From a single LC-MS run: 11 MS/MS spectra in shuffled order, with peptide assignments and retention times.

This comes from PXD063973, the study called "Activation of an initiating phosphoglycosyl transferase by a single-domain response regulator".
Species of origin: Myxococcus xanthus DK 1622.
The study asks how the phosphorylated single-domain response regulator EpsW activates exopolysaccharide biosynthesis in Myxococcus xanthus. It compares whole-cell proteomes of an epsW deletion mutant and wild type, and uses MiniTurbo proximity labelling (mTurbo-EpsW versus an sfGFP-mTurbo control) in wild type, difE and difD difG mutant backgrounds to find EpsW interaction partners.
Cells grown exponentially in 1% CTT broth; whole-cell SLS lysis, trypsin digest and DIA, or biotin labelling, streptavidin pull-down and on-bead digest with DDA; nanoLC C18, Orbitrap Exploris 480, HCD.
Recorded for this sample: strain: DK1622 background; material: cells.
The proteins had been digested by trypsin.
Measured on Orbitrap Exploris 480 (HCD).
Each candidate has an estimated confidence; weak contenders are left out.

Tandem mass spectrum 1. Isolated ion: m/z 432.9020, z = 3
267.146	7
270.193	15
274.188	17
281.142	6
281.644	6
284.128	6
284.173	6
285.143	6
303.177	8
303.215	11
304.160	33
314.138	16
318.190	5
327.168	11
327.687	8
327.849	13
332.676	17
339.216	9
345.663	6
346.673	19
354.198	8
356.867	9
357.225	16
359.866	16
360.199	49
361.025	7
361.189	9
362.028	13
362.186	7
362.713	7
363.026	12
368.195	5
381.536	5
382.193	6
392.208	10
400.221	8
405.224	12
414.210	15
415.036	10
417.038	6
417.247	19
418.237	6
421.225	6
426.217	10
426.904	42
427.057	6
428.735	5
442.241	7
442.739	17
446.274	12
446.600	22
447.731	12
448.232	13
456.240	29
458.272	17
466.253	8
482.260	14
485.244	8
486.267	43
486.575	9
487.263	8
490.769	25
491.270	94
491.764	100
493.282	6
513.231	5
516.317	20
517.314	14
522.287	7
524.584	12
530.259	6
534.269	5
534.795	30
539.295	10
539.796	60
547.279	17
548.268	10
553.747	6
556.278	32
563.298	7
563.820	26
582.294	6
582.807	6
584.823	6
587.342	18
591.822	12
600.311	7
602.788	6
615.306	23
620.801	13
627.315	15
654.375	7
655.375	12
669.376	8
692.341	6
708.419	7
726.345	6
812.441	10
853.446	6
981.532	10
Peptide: EVSKEHAVIER (99%)
Matched peaks:
304.160 → y2
417.247 → y3
516.317 → y4
587.342 → y5
362.713 → y6++
853.446 → y7
981.532 → y8
491.270 → y8++
327.849 → y8+++
534.795 → y9++
400.221 → y3-NH3
354.198 → y6-NH3++
482.260 → y8-H2O++
692.341 → b6-H2O
346.673 → b6-H2O++
382.193 → b7-H2O++
426.904 → parent-H2O+++
RT (min): 8.4

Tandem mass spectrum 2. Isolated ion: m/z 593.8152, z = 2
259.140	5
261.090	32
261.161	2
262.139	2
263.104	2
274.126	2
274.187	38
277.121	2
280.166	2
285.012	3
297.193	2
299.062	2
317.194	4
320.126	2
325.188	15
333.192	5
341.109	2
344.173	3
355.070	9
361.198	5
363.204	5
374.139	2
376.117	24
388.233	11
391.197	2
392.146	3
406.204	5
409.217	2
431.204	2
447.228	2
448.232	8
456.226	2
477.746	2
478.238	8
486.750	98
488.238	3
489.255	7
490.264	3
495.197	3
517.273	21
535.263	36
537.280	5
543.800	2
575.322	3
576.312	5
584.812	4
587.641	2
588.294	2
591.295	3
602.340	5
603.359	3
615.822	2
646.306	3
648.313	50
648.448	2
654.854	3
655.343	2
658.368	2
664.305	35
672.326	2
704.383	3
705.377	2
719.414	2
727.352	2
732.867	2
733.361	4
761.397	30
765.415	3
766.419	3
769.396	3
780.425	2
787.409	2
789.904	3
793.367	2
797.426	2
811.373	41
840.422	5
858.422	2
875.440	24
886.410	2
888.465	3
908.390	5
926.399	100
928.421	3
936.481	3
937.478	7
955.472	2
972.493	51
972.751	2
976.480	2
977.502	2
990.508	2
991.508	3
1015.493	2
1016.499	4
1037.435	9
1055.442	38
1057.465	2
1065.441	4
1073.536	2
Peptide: LTPNIMEAAAR (99%)
Matched peaks:
317.194 → y3
388.233 → y4
517.273 → y5
259.140 → y5++
648.313 → y6
761.397 → y7
875.440 → y8
972.493 → y9
486.750 → y9++
1073.536 → y10
537.280 → y10++
858.422 → y8-NH3
955.472 → y9-NH3
477.746 → y9-H2O++
478.238 → y9-NH3++
584.812 → parent-H2O++
325.188 → PNI internal
456.226 → PNIM internal
Likely also present: MEDFESSWR, 2+, precursor 593.74. Ions: b2 261.090, y2 361.198, b3 376.117, y3 448.232, y4 535.263, y5 664.305, y6 811.373, y7 926.399, y8 1055.442
RT (min): 23.1

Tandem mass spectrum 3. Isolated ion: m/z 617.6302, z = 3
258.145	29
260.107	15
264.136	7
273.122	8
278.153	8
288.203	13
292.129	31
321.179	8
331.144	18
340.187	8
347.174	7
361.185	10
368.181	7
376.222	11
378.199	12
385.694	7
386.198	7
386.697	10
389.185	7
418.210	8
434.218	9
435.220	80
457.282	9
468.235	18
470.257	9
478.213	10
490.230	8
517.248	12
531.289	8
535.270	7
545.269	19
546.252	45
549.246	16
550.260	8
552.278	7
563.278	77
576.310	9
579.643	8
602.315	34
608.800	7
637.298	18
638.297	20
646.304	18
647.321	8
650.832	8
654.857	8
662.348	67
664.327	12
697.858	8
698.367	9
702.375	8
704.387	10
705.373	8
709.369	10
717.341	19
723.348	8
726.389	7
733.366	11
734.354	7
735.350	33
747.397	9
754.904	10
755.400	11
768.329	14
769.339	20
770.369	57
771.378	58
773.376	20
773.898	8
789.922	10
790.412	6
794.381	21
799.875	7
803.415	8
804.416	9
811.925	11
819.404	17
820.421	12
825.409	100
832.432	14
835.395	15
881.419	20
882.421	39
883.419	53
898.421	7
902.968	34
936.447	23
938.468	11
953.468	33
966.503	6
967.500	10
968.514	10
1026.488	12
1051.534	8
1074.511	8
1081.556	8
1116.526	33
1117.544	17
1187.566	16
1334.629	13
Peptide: SVAMQFAYQYVQGGSSK (99%)
Matched peaks:
321.179 → y3
378.199 → y4
435.220 → y5
563.278 → y6
662.348 → y7
825.409 → y8
953.468 → y9
1116.526 → y10
1187.566 → y11
1334.629 → y12
882.421 → y16++
258.145 → b3
389.185 → b4
517.248 → b5
735.350 → b7
898.421 → b8
545.269 → y6-H2O
546.252 → y6-NH3
936.447 → y9-NH3
468.235 → y9-H2O++
550.260 → y10-NH3++
646.304 → b6-H2O
717.341 → b7-H2O
260.107 → MQ internal
264.136 → YQ-CO internal
292.129 → YQ internal
331.144 → AMQ internal
347.174 → QFA internal
478.213 → AMQF internal
Likely also present: AAIRDENPVLMFEGER, 3+, precursor 616.31. Ions: y3 361.185, y4 490.230, y5 637.298, y7 881.419, b9 966.503
RT (min): 27.6

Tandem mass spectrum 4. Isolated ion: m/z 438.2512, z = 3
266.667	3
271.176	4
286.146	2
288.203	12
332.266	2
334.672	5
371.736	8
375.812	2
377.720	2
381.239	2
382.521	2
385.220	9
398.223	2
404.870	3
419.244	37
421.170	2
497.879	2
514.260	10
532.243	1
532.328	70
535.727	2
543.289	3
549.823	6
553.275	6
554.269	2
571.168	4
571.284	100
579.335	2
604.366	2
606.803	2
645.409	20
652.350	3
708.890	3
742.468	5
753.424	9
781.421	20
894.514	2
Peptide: RLDEGPILMLR (99%)
Matched peaks:
288.203 → y2
419.244 → y3
532.328 → y4
266.667 → y4++
645.409 → y5
742.468 → y6
371.736 → y6++
385.220 → b3
514.260 → b4
571.284 → b5
286.146 → b5++
334.672 → b6++
781.421 → b7
271.176 → y2-NH3
553.275 → b5-H2O
543.289 → a5
753.424 → a7
RT (min): 27.3

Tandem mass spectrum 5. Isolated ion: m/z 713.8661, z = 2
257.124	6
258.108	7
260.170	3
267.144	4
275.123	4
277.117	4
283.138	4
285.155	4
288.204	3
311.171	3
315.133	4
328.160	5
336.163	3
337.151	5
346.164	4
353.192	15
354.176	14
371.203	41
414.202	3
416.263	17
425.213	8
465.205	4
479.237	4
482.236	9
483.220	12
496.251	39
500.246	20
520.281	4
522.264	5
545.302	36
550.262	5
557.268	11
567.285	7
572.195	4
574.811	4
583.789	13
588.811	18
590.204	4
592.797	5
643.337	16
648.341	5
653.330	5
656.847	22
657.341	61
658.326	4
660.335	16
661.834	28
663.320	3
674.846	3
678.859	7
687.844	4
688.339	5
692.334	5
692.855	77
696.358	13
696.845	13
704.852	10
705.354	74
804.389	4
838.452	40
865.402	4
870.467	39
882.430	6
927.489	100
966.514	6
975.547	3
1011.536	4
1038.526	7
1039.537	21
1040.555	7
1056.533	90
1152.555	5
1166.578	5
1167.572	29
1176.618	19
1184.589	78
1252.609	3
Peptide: NKQEGPLDEGALR (99%)
Matched peaks:
288.204 → y2
416.263 → y4
545.302 → y5
660.335 → y6
870.467 → y8
927.489 → y9
1056.533 → y10
1184.589 → y11
592.797 → y11++
656.847 → y12++
371.203 → b3
500.246 → b4
557.268 → b5
882.430 → b8
1252.609 → b12
1038.526 → y10-H2O
1166.578 → y11-H2O
1167.572 → y11-NH3
583.789 → y11-H2O++
353.192 → b3-H2O
354.176 → b3-NH3
482.236 → b4-H2O
483.220 → b4-NH3
865.402 → b8-NH3
705.354 → parent-NH3++
258.108 → QE internal
RT (min): 15.8

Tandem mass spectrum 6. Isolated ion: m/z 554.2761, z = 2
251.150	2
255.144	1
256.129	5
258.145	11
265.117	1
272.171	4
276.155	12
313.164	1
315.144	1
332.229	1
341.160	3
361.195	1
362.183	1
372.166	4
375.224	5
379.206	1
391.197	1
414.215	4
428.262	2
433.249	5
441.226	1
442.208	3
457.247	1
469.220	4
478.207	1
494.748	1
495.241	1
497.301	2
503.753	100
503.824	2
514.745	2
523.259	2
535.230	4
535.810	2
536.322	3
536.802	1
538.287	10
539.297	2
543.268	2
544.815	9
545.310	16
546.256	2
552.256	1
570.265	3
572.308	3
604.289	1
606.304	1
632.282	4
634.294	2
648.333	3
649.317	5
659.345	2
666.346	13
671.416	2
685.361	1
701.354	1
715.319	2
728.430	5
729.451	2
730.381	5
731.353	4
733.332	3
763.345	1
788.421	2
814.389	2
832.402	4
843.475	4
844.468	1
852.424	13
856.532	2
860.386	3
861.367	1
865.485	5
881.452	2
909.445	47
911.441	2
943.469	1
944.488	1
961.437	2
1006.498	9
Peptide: TPGWQYVEK (99%)
Matched peaks:
276.155 → y2
375.224 → y3
538.287 → y4
666.346 → y5
852.424 → y6
909.445 → y7
1006.498 → y8
503.753 → y8++
256.129 → b3
442.208 → b4
570.265 → b5
733.332 → b6
832.402 → b7
961.437 → b8
258.145 → y2-H2O
648.333 → y5-H2O
649.317 → y5-NH3
494.748 → y8-H2O++
495.241 → y8-NH3++
552.256 → b5-H2O
715.319 → b6-H2O
814.389 → b7-H2O
414.215 → a4
315.144 → WQ internal
341.160 → PGW internal
372.166 → GWQ internal
391.197 → QYV internal
469.220 → PGWQ internal
478.207 → WQY internal
535.230 → GWQY internal
632.282 → PGWQY internal
731.353 → PGWQYV internal
RT (min): 19.7

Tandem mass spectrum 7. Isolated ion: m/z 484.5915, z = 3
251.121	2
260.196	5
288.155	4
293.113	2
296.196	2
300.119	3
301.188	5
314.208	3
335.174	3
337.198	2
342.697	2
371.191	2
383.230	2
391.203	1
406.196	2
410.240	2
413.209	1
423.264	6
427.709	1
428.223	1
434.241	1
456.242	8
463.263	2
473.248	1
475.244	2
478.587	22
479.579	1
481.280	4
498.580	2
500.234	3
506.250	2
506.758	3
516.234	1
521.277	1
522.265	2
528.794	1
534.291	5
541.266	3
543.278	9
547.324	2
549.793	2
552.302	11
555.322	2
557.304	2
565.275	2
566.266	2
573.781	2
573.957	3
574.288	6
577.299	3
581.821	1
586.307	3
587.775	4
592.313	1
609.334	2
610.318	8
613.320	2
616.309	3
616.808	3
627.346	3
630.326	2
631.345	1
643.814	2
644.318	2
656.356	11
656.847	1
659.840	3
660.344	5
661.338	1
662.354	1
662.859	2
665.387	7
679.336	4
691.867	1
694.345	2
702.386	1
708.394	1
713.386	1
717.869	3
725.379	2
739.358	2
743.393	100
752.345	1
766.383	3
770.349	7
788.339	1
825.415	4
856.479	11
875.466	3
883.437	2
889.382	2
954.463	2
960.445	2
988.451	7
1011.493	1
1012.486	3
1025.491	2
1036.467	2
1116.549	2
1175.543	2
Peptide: QGLKAEC(cam)LEYIK (99%)
Matched peaks:
260.196 → y2
423.264 → y3
552.302 → y4
665.387 → y5
825.415 → y6
413.209 → y6++
954.463 → y7
1025.491 → y8
577.299 → y9++
662.354 → y11++
627.346 → b6
534.291 → y4-H2O
410.240 → b4-NH3
481.280 → b5-NH3
609.334 → b6-H2O
610.318 → b6-NH3
770.349 → b7-NH3
883.437 → b8-NH3
1011.493 → b9-H2O
1012.486 → b9-NH3
506.250 → b9-H2O++
1175.543 → b10-NH3
587.775 → b10-H2O++
644.318 → b11-H2O++
478.587 → parent-H2O+++
406.196 → LEY internal
662.859 → y11++ isotope
Likely also present: IISLSPDPK, 2+, precursor 485.29. Ions: b3 314.208, y4 456.242, y5 543.278, y7 743.393, y8 856.479
RT (min): 20.4

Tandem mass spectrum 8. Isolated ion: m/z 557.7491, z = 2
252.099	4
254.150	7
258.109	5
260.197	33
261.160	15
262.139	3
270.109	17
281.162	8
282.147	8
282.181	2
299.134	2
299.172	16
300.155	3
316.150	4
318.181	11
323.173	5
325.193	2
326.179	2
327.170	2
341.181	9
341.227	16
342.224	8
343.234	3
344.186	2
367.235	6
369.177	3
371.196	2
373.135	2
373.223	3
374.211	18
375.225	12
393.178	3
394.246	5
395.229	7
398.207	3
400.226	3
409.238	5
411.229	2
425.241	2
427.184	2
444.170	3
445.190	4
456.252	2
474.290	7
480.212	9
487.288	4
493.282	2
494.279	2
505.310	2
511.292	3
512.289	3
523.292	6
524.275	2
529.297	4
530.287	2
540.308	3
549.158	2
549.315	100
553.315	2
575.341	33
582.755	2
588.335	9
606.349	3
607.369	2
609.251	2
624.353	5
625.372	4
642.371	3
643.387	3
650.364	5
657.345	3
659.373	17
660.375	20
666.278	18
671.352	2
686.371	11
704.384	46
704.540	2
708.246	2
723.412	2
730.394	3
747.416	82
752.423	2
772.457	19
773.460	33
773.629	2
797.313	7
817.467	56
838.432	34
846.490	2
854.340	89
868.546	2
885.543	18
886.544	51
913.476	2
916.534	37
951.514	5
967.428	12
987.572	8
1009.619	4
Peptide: FLGMGESMDK (99%)
Matched peaks:
262.139 → y2
393.178 → y3
480.212 → y4
609.251 → y5
666.278 → y6
797.313 → y7
854.340 → y8
967.428 → y9
261.160 → b2
318.181 → b3
Likely also present: QAVLETVDLK, 2+, precursor 558.32. Ions: y2 260.197, b3 299.172, y3 375.225, y4 474.290, y5 575.341, y6 704.384, y7 817.467, y8 916.534, y9 987.572
RT (min): 22.9

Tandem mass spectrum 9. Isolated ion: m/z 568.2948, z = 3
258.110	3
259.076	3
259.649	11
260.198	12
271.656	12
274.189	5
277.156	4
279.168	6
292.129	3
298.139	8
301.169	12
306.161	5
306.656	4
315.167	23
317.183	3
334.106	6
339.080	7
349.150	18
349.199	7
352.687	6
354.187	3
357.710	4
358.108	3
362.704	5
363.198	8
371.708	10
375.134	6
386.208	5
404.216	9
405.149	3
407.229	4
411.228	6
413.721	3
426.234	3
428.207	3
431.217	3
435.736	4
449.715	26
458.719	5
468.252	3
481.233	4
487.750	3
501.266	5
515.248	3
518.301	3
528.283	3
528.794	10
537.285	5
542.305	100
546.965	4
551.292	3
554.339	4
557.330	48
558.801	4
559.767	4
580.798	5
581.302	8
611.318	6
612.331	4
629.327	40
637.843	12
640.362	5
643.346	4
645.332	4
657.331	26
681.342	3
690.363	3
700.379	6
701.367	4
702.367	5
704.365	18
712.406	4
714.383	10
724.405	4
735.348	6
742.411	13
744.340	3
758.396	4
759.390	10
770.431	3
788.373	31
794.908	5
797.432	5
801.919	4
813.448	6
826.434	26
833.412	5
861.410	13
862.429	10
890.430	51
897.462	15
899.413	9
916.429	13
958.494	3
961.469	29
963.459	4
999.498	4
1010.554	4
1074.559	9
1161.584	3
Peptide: TSKSPQLAGEM(ox)PAELK (99%)
Matched peaks:
260.198 → y2
557.330 → y5
279.168 → y5++
704.365 → y6
352.687 → y6++
833.412 → y7
890.430 → y8
961.469 → y9
481.233 → y9++
1074.559 → y10
317.183 → b3
404.216 → b4
501.266 → b5
629.327 → b6
315.167 → b6++
742.411 → b7
371.708 → b7++
813.448 → b8
407.229 → b8++
435.736 → b9++
999.498 → b10
826.434 → y8-CH4SO
1010.554 → y10-CH4SO
386.208 → b4-H2O
611.318 → b6-H2O
306.161 → b6-H2O++
306.656 → b6-NH3++
724.405 → b7-H2O
362.704 → b7-H2O++
363.198 → b7-NH3++
546.965 → parent-CH4SO+++
258.110 → AGE internal
298.139 → PAE internal
334.106 → GEM(ox) internal
426.234 → SPQL internal
Likely also present: GYQMDPGNVR, 2+, precursor 568.76. Ions: y2 274.189, b3 349.150, y5 542.305, y6 657.331, y7 788.373, y8 916.429
RT (min): 15.3

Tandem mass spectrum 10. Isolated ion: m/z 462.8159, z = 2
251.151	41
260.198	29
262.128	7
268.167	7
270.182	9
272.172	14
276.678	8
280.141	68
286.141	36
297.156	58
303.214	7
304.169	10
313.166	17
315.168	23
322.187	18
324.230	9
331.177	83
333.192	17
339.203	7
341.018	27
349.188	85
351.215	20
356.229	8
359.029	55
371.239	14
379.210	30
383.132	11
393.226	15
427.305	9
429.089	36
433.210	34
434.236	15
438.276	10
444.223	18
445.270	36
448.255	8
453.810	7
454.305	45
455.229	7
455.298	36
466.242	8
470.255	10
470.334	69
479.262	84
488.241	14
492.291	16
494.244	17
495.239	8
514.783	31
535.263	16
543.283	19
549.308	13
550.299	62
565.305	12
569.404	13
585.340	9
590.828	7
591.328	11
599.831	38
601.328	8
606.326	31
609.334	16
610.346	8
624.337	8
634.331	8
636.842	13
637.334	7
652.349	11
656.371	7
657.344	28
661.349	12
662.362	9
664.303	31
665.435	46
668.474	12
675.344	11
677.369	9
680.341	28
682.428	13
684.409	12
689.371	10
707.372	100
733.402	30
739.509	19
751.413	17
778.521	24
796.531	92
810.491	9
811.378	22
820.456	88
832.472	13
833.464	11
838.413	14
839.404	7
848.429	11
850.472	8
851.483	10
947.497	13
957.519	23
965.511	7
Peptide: KGAVVPLLK (99%)
Matched peaks:
260.198 → y2
470.334 → y4
569.404 → y5
668.474 → y6
739.509 → y7
796.531 → y8
356.229 → b4
455.298 → b5
276.678 → b6++
665.435 → b7
778.521 → b8
339.203 → b4-NH3
438.276 → b5-NH3
268.167 → b6-NH3++
427.305 → a5
453.810 → parent-H2O++
454.305 → parent-NH3++
RT (min): 20.3

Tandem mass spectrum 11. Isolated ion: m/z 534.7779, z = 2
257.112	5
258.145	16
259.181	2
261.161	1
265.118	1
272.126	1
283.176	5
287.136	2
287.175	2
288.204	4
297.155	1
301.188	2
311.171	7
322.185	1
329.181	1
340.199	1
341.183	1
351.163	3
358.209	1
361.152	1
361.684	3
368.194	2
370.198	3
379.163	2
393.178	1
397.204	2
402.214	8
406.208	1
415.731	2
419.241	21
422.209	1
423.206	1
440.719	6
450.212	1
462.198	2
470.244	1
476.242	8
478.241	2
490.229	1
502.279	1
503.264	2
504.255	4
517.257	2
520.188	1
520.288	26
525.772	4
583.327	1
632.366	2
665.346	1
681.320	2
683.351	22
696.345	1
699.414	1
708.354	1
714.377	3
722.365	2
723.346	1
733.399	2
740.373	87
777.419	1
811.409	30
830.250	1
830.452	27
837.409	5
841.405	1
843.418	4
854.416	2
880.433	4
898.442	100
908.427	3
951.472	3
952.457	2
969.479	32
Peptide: VASAGYTPFR (99%)
Matched peaks:
322.185 → y2
419.241 → y3
520.288 → y4
683.351 → y5
740.373 → y6
811.409 → y7
406.208 → y7++
898.442 → y8
969.479 → y9
258.145 → b3
329.181 → b4
402.214 → y3-NH3
502.279 → y4-H2O
503.264 → y4-NH3
665.346 → y5-H2O
722.365 → y6-H2O
723.346 → y6-NH3
361.684 → y6-H2O++
397.204 → y7-H2O++
880.433 → y8-H2O
440.719 → y8-H2O++
951.472 → y9-H2O
952.457 → y9-NH3
476.242 → y9-H2O++
311.171 → b4-H2O
368.194 → b5-H2O
301.188 → a4
525.772 → parent-H2O++
265.118 → YT internal
287.136 → ASAG internal
379.163 → SAGY internal
393.178 → AGYT internal
RT (min): 19.1